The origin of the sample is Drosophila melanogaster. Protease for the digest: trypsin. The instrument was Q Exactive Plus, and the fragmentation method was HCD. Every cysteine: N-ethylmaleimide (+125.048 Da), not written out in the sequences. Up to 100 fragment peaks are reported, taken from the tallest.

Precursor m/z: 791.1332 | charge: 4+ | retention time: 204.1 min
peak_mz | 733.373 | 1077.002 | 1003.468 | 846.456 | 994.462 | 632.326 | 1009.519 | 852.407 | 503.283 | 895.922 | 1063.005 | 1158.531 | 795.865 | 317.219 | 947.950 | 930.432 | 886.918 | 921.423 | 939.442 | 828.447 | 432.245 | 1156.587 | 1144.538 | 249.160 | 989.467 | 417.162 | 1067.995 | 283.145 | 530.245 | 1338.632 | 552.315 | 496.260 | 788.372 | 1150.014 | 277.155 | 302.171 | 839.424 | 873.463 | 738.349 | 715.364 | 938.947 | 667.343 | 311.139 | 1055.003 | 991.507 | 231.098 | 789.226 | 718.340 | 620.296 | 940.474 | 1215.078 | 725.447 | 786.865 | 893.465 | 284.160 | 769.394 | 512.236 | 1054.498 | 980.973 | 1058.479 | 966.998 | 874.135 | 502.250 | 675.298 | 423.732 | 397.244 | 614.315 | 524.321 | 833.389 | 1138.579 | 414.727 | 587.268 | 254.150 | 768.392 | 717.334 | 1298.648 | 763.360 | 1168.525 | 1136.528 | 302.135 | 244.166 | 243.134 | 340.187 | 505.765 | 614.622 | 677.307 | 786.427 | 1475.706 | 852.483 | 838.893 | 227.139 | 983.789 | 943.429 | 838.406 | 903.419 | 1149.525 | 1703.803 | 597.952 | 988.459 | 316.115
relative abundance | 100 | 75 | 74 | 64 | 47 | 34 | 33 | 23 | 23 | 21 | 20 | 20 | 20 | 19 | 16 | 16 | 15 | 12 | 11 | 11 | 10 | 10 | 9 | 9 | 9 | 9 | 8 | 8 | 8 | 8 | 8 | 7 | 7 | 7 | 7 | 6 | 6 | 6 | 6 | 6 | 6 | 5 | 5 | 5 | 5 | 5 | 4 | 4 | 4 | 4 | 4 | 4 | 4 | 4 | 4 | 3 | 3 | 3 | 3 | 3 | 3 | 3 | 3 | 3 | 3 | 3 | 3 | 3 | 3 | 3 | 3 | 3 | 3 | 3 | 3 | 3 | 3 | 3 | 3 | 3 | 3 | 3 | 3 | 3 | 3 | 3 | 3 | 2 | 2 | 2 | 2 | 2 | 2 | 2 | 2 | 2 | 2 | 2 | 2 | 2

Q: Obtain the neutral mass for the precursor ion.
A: 3160.504 Da; that is (m/z − 1.00728) times 4.

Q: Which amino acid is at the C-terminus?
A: K (lysine).

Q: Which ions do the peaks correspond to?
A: int(TE) = 231.10, int(YL-CO) = 249.16, int(YL) = 277.16, int(FY-CO) = 283.15, b3-H2O = 284.16, int(TEA) = 302.14, b3 = 302.17, int(FY) = 311.14, int(EAD) = 316.12, y3 = 317.22, b4-H2O = 397.24, y8-H2O 2+ = 414.73, int(TEAD) = 417.16, y8 2+ = 423.73, y4 = 432.25, y9-H2O 2+ = 496.26, y5 = 503.28, a5 = 524.32, b5 = 552.32, y6-H2O = 614.32, y6 = 632.33, b6 = 667.34, y7-H2O = 715.36, b19 3+ = 718.34, y7 = 733.37, b13 2+ = 738.35, b7 = 768.39, b14 2+ = 795.87, y8-H2O = 828.45, b8 = 839.42, y8 = 846.46, b15 2+ = 852.41, b16-H2O 2+ = 886.92, b16 2+ = 895.92, b17-H2O 2+ = 930.43, b17 2+ = 939.44, b9 = 940.47, y9-H2O = 991.51, b18-H2O 2+ = 994.46, b18 2+ = 1003.47, y9 = 1009.52, b19-H2O 2+ = 1068.00, b19 2+ = 1077.00, y10-H2O = 1138.58, b20-H2O 2+ = 1149.53, b20-NH3 2+ = 1150.01, y10 = 1156.59, b20 2+ = 1158.53, b10 = 1168.53, b21 2+ = 1215.08, b12 = 1338.63, b13 = 1475.71, b15 = 1703.80

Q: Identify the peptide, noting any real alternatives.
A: SITLHDTATCGLHDLSSQFYLTEADIGK
Match confidence: near certain

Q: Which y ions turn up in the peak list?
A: y3, y4, y5, y6, y7, y8, y9 and y10.